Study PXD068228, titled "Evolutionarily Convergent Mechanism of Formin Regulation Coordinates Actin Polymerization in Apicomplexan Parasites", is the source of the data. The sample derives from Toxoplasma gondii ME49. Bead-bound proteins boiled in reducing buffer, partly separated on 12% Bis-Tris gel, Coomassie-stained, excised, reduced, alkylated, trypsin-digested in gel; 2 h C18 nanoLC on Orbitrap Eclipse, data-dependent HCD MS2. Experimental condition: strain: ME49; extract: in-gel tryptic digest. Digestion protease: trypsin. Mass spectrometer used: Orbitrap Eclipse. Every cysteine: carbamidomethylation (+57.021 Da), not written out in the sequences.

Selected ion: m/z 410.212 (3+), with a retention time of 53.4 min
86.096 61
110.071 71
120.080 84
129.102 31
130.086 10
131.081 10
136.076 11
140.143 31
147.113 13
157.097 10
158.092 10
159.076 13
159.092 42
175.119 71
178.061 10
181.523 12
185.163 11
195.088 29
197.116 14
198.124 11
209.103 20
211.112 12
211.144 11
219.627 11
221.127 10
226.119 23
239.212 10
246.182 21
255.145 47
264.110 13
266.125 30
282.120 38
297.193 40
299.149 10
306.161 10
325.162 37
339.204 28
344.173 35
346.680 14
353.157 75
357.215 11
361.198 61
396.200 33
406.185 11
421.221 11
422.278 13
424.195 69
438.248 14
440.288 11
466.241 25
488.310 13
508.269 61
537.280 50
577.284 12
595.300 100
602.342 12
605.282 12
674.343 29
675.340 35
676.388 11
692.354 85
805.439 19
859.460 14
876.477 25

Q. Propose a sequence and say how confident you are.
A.
  ASGHALPSFWR, 99%

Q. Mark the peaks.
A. 595.300 y4 | 692.354 y5 | 120.080 F immonium | 353.157 b4 | 110.071 H immonium | 175.119 y1 | 424.195 b5 | 86.096 L/I immonium | 361.198 y2 | 508.269 y3 | 537.280 b6 | 159.092 W immonium | 282.120 internal SGH | 325.162 a4 | 344.173 y2-NH3 | 396.200 a5 | 266.125 internal GHA | 674.343 y5-H2O | 195.088 internal GH | 876.477 y7 | 209.103 internal HA | 805.439 y6 | 346.680 y5^2 | 159.076 b2 | 264.110 internal SGH-H2O | 577.284 y4-H2O | 211.144 internal LP | 406.185 b5-H2O | 158.092 y1-NH3 | 131.081 a2

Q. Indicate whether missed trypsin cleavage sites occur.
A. Zero.

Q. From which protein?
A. Protease prsW family protein (TGME49_215010, S8EZD4), residues 693 to 703.

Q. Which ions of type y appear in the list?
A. y1, y2, y3, y4, y5, y6 and y7.

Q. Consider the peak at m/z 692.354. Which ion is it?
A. At m/z 692.354 the ion is y5, which denotes the last 5 residues (PSFWR), charge 1+.